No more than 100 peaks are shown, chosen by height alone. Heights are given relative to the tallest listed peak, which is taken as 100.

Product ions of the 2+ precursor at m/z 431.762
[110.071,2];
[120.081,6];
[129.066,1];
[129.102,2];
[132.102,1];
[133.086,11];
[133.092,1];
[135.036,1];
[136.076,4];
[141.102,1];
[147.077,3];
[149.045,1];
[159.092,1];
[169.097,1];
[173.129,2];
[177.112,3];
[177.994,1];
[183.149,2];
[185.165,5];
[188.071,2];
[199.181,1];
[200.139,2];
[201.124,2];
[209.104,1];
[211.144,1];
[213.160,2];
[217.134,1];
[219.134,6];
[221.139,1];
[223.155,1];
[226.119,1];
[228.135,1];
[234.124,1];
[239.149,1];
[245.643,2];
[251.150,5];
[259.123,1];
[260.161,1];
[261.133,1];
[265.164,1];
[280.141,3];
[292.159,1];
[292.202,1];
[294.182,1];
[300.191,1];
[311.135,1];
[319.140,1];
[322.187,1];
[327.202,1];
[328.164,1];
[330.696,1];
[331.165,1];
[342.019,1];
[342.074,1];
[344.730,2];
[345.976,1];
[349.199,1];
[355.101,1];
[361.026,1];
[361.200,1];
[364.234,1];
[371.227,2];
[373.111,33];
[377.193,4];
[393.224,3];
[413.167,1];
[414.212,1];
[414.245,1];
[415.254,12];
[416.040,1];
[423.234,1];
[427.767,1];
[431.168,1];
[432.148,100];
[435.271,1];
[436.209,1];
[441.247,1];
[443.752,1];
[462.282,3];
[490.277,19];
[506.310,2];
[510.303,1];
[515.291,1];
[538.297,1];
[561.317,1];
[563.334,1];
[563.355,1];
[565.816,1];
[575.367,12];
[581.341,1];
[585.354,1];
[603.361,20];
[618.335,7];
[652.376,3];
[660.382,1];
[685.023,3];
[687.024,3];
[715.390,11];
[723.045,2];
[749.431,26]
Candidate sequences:
* LPAAHLIGA [near certain, 99%]
Modified residues: none; Formula: C40H67N11O10; Calculated mass: 861.5072 Da; Species: Homo sapiens; Measured neutral mass: 861.509 Da
Ions assigned:
y2	147.08
y3	260.16
y5	510.30
y6	581.34
y7	652.38
y8	749.43
b2	211.14
b5	490.28
b5++	245.64
b6	603.36
y2-H2O	129.07
b6-H2O	585.35
a2	183.15
a5	462.28
a6	575.37
int(AAH)	280.14
int(AHL)	322.19
int(HLI)	364.23
int(PAAH)	377.19
int(AAHL)	393.22
int(AHLI)	435.27
imm(H)	110.07

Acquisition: Taxonomy: Homo sapiens. Experimental condition: material: primary tumor tissue (colon); clinical group: colorectal adenocarcinoma; extract: HLA class I peptides (W6/32 immunoprecipitation). Undigested sample; no protease applied. Recorded on Orbitrap Ascend.